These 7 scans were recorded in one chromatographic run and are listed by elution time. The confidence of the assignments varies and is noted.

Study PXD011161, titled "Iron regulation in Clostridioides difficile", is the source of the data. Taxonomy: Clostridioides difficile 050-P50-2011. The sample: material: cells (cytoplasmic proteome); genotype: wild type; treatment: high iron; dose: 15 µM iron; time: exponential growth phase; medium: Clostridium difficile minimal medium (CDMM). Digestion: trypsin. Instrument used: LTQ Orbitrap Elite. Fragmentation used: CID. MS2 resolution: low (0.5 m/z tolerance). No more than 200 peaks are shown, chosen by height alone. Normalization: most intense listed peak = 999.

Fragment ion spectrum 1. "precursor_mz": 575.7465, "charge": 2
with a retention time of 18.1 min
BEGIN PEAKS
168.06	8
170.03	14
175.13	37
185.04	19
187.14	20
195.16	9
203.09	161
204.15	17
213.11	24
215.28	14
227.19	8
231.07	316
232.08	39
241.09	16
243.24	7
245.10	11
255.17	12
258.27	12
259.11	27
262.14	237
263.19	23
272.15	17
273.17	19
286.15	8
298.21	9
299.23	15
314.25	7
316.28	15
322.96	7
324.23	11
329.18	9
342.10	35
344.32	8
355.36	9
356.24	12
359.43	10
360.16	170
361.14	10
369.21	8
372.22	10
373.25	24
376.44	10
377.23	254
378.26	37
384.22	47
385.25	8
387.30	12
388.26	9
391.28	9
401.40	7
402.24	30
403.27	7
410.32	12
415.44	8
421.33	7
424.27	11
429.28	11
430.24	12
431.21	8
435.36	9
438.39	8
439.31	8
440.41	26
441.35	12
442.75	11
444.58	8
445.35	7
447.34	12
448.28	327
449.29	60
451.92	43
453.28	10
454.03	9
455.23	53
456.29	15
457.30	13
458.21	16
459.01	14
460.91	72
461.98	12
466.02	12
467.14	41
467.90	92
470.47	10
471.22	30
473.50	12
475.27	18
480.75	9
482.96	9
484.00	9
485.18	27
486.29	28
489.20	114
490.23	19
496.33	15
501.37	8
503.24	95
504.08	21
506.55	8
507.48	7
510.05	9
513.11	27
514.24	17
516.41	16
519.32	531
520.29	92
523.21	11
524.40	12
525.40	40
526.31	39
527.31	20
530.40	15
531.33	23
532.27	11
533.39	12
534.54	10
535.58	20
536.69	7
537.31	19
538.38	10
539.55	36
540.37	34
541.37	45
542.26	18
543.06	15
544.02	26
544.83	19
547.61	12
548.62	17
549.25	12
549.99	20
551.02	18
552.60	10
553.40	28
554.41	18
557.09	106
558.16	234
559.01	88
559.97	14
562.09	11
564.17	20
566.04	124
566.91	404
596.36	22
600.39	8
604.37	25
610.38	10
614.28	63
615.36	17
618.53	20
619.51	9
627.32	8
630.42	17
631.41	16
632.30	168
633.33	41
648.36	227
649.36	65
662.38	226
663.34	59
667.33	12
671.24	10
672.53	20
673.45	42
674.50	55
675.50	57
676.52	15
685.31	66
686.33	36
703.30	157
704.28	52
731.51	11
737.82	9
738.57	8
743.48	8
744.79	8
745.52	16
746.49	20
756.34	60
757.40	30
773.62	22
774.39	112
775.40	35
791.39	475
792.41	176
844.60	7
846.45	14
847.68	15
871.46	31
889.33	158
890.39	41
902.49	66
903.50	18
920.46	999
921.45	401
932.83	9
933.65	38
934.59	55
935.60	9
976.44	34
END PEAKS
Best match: TEEE[Methyl]EAADSR (80%); else TEEEE[Methyl]AADSR (10%)
These differ only in where the modification sits.
Peak annotations (best match):
175.13 → y1
203.09 → a2
213.11 → b2-18
231.07 → b2
262.14 → y2
342.10 → b3-18
360.16 → b3
361.14 → b3+i
377.23 → y3
378.26 → y3+i
448.28 → y4
449.29 → y4+i
485.18 → b4-18
503.24 → b4
504.08 → b4+i
519.32 → y5
520.29 → y5+i
566.91 → precursor-18(2+)
614.28 → b5-18
615.36 → b5-18+i
632.30 → b5
633.33 → b5+i
648.36 → y6
649.36 → y6+i
685.31 → b6-18
686.33 → b6-18+i
703.30 → b6
704.28 → b6+i
756.34 → b7-18
757.40 → b7-18+i
774.39 → b7
775.40 → b7+i
791.39 → y7
792.41 → y7+i
871.46 → b8-18
889.33 → b8
890.39 → b8+i
902.49 → y8-18
903.50 → y8-18+i
920.46 → y8
921.45 → y8+i
976.44 → b9

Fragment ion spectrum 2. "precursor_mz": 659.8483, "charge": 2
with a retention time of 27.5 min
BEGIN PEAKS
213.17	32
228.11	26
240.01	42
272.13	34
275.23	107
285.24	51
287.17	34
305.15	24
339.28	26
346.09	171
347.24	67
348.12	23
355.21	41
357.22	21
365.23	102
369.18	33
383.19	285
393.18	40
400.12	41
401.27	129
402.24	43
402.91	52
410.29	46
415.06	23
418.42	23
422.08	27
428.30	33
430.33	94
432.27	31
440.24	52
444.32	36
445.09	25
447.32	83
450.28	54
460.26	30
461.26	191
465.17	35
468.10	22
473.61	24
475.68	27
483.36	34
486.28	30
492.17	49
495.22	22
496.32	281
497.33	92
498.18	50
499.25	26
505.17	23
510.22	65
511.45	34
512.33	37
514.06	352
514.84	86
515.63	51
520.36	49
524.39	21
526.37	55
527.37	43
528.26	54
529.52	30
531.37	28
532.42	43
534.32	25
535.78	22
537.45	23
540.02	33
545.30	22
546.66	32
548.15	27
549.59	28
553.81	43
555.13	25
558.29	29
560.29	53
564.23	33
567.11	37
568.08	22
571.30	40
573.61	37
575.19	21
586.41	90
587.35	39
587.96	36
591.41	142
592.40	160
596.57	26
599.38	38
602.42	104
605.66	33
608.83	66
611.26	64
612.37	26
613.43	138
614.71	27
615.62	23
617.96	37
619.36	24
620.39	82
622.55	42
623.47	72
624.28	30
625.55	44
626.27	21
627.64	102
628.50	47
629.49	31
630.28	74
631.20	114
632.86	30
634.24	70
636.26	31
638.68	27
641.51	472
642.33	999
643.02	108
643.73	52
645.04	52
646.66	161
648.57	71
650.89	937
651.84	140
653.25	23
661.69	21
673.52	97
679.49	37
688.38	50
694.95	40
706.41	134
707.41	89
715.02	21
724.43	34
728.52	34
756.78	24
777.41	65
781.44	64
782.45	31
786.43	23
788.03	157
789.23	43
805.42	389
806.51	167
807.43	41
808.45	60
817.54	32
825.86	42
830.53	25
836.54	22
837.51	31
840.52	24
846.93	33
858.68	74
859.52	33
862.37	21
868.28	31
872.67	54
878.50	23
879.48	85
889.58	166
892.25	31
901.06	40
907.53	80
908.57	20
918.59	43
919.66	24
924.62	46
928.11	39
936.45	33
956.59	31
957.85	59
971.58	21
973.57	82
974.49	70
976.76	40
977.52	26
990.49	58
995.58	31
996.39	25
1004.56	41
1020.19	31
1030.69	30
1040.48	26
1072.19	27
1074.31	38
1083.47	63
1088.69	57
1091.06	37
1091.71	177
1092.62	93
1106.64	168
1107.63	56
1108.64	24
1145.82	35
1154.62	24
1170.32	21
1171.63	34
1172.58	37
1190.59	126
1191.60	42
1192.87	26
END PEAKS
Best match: KVSDTDLVN[Deamidated]GAAK (98%)
Molecular formula: C55H95N15O22; Cleavages seen: 9 of 12
Peak annotations:
228.11 → b2
346.09 → y4
430.33 → b4
461.26 → y5
531.37 → b5
560.29 → y6
650.89 → precursor-18(2+)
673.52 → y7
889.58 → y9
973.57 → b9
1004.56 → y10
1091.71 → y11
1092.62 → y11+i
1190.59 → y12
1191.60 → y12+i

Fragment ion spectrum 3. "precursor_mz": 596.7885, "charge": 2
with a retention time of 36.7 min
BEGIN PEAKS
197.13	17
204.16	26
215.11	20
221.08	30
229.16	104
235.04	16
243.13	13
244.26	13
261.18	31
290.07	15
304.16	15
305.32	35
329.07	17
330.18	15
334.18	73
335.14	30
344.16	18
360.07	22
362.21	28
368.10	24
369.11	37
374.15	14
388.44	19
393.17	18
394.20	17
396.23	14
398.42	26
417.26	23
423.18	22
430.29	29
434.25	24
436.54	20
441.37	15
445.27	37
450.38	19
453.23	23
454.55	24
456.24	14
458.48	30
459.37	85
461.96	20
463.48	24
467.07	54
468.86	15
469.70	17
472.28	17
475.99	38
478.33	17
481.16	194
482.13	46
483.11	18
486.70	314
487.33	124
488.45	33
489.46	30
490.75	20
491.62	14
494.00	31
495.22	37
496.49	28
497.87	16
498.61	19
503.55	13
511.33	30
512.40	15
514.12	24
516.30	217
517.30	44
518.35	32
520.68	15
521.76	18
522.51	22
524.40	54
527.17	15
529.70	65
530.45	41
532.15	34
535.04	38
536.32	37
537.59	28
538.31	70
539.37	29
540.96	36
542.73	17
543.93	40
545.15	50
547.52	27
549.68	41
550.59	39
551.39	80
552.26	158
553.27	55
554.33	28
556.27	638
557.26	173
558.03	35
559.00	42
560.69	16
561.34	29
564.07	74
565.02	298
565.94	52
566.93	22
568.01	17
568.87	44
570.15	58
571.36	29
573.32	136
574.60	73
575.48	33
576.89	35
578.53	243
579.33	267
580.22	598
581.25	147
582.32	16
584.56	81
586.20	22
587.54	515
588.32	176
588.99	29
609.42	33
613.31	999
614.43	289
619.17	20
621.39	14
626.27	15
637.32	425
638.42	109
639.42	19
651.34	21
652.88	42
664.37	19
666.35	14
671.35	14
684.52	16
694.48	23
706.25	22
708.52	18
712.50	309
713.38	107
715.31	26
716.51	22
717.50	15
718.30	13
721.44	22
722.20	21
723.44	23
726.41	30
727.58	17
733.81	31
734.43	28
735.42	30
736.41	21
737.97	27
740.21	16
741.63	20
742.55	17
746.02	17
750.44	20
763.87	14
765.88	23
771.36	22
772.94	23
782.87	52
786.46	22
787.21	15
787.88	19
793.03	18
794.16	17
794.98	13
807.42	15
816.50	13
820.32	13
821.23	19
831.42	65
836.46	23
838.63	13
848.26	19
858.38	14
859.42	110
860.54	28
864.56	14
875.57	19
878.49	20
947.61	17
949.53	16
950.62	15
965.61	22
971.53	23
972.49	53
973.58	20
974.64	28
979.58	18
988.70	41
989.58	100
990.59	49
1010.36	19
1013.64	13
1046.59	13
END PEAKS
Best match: GM[Dioxidation]LM[Oxidation]VGPPGTGK (80%)
Peak annotations:
204.16 → y2
221.08 → b2
334.18 → b3
362.21 → y4
459.37 → y5
481.16 → b4
482.13 → b4+i
486.70 → y10(2+)
538.31 → y6-18
552.26 → a5
556.27 → y6
557.26 → y6+i
580.22 → b5
581.25 → b5+i
587.54 → precursor-18(2+)
613.31 → y7
614.43 → y7+i
637.32 → b6
638.42 → b6+i
712.50 → y8
713.38 → y8+i
831.42 → b8
859.42 → y9
860.54 → y9+i
972.49 → y10
973.58 → y10+i
989.58 → b10
990.59 → b10+i

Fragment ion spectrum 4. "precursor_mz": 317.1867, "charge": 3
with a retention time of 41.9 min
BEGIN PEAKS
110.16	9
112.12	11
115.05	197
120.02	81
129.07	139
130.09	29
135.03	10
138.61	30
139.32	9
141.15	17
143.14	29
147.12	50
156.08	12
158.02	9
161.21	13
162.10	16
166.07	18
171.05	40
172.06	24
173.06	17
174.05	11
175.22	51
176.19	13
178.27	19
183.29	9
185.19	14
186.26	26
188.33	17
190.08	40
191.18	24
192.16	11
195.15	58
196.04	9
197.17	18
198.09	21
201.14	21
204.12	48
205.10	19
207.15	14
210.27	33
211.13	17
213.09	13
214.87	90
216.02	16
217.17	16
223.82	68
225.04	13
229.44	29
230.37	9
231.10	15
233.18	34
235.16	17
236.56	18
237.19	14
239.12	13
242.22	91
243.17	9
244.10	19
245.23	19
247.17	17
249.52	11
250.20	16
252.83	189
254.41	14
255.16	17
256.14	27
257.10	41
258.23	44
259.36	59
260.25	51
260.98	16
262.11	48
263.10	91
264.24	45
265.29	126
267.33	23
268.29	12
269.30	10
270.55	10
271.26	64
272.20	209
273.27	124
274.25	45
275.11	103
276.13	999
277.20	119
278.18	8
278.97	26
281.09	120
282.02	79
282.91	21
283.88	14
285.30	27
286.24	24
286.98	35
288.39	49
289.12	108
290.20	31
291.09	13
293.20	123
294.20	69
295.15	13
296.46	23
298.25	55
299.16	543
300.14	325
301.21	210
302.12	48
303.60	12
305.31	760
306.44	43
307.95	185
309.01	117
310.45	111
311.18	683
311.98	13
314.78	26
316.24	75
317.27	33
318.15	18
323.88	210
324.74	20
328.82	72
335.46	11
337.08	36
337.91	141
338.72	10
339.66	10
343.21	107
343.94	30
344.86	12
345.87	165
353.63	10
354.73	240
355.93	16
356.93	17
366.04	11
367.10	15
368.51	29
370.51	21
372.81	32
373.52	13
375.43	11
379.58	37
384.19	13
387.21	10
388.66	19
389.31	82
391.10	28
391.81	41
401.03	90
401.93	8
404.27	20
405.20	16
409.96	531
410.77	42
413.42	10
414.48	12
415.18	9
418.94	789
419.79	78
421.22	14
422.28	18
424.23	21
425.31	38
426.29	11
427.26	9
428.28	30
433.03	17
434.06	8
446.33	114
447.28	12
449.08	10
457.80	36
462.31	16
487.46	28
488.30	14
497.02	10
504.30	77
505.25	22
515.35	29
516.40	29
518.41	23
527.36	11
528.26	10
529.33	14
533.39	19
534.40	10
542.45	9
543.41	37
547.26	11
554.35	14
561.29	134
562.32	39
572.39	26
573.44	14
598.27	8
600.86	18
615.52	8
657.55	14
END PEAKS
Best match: LKFN[Deamidated]GLTR (98%)
Molecular formula: C43H72N12O12; Cleavages seen: 4 of 7
Peak annotations:
120.02 → imm F
242.22 → b2
252.83 → b4(2+)
272.20 → b5-18(2+) or y5-18(2+)
276.13 → y2
281.09 → y5(2+) or b5(2+)
311.18 → precursor-18(3+)
337.91 → b6(2+)
354.73 → y6(2+)
389.31 → y3 or b3
418.94 → y7(2+)
446.33 → y4
447.28 → y4+i
504.30 → b4
505.25 → b4+i
561.29 → y5 or b5

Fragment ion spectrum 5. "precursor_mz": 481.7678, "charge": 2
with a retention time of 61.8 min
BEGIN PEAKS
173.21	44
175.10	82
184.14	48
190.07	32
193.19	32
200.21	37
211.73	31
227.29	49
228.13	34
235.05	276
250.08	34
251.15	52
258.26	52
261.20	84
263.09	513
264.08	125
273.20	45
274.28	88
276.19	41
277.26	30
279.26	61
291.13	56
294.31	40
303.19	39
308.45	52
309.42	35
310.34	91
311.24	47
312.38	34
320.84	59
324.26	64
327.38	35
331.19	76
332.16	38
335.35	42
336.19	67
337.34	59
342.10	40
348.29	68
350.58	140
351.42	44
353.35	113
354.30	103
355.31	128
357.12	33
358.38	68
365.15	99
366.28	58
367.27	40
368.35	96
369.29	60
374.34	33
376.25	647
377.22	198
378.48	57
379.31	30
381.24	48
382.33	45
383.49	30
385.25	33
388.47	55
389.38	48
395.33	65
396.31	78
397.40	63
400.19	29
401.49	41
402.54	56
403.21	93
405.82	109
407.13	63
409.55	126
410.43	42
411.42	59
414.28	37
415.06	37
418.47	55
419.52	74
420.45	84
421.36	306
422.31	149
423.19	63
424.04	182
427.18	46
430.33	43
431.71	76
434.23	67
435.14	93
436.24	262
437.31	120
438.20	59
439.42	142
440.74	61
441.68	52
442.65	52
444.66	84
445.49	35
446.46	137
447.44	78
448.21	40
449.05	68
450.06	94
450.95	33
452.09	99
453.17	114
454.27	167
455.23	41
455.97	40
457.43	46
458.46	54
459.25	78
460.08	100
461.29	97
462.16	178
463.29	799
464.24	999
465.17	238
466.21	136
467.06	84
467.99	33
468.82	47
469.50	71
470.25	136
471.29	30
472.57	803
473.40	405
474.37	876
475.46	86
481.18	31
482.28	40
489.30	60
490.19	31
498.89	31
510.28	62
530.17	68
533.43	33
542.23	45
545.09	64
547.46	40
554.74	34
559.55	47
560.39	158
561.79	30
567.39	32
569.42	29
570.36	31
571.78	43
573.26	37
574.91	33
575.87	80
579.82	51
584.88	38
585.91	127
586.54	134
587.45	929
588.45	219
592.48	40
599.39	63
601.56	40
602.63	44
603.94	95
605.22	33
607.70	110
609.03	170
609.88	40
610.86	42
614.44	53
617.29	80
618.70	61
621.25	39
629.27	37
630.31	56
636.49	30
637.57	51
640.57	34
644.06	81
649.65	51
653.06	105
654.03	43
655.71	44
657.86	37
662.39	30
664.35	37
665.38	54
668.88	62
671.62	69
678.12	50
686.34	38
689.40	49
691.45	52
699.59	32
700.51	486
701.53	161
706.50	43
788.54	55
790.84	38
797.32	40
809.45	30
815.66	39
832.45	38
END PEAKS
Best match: DFILAQ[Deamidated]VR (98%)
Molecular formula: C44H71N11O13; Cleavages seen: 6 of 7
Peak annotations:
175.10 → y1
263.09 → b2
274.28 → y2
348.29 → a3
376.25 → b3
377.22 → b3+i
403.21 → y3
472.57 → precursor-18(2+)
474.37 → y4
475.46 → y4+i
489.30 → b4
560.39 → b5
587.45 → y5
588.45 → y5+i
689.40 → b6
700.51 → y6
701.53 → y6+i
788.54 → b7

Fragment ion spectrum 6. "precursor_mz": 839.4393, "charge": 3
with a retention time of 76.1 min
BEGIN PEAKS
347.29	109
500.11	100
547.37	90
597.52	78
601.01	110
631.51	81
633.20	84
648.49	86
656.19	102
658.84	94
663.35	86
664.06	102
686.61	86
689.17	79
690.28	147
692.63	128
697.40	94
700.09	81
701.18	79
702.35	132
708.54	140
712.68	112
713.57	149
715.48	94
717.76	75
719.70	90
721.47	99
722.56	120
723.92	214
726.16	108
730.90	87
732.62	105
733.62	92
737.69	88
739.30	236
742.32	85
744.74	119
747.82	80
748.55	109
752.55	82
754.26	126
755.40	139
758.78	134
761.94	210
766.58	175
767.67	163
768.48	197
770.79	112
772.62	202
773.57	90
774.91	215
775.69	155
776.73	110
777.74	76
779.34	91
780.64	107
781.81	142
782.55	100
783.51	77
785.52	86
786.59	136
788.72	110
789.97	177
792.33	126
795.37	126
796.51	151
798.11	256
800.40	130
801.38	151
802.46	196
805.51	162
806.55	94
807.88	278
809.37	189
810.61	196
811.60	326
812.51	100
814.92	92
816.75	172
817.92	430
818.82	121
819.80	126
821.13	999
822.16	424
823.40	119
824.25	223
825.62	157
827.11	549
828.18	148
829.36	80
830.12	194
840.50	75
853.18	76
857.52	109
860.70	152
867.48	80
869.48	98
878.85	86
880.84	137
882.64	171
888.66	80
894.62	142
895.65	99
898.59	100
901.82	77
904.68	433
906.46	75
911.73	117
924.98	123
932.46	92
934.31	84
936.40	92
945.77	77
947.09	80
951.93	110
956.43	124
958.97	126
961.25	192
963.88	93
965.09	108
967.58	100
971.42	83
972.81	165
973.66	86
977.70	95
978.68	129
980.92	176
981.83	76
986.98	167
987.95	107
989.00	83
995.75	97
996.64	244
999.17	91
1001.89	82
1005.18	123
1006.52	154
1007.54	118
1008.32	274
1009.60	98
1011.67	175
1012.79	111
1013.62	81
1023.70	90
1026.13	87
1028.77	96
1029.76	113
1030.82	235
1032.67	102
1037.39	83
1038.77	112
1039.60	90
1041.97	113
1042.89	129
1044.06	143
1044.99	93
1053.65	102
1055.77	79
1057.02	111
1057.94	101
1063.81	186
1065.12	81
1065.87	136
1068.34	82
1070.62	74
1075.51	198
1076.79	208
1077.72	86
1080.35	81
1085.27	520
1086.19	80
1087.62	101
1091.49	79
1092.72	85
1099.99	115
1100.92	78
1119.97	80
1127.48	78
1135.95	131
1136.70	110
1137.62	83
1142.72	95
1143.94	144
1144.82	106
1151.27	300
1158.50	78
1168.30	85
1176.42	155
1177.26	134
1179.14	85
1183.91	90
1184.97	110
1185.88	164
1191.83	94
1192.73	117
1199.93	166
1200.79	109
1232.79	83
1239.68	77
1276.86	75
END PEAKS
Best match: DVPVIALSVNGIEDSGIM[Oxidation]DNISLK via the M+1 peak (80%)
Peak annotations:
347.29 → y3
795.37 → b8
811.60 → y15(2+)
894.62 → b9
895.65 → b9+i
904.68 → y17(2+)
996.64 → y19(2+)
1006.52 → y9
1007.54 → y9+i
1085.27 → b21(2+)
1151.27 → y22(2+)

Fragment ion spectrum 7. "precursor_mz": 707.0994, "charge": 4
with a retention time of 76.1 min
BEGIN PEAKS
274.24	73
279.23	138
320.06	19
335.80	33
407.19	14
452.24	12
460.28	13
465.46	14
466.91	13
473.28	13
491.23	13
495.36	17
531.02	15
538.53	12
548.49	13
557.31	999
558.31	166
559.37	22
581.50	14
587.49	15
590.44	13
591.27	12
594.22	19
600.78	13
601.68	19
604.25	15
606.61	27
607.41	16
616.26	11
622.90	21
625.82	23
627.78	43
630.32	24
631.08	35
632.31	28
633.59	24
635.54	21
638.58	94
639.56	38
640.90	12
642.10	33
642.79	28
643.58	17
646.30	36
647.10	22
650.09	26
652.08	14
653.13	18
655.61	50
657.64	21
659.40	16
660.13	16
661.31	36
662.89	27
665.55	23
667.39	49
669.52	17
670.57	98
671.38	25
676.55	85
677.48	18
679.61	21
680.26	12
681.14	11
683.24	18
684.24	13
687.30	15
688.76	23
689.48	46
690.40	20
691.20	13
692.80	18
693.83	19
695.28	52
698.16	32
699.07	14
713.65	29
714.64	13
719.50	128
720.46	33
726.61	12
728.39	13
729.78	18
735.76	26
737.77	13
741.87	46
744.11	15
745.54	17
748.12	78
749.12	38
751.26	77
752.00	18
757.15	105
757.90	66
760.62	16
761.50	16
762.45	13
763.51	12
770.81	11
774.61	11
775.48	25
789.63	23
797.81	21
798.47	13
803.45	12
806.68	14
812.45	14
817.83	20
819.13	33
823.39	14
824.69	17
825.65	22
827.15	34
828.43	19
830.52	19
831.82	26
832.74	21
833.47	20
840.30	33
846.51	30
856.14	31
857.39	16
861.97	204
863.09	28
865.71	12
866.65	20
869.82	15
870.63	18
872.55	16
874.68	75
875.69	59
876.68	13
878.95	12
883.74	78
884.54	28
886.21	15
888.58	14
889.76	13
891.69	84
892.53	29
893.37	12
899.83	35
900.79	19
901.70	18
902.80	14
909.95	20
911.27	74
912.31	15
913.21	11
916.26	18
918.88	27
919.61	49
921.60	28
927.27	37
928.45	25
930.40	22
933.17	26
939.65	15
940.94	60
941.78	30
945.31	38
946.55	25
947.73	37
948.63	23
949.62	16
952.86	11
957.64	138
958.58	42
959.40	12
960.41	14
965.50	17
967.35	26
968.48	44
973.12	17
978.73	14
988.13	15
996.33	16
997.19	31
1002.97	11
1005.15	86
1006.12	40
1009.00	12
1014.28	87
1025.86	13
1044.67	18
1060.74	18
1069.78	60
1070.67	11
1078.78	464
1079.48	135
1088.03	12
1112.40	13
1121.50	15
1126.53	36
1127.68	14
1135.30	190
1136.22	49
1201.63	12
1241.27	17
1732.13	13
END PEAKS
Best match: EIPM[Dioxidation]DDLVVGDIVHLSAGDM[Oxidation]IPADVR (45%); else ELPM[Dioxidation]DDLVVGDIVHLSAGDM[Oxidation]IPADVR (45%)
These differ only by I and L, which have the same mass.
Peak annotations (best match):
274.24 → y2
279.23 → y5(2+)
557.31 → y5
558.31 → y5+i
670.57 → y6
671.38 → y6+i
846.51 → b7
861.97 → y24(3+)
891.69 → y17(2+)
947.73 → b18(2+)
1005.15 → b19(2+)
1078.78 → b20(2+)
1135.30 → b21(2+)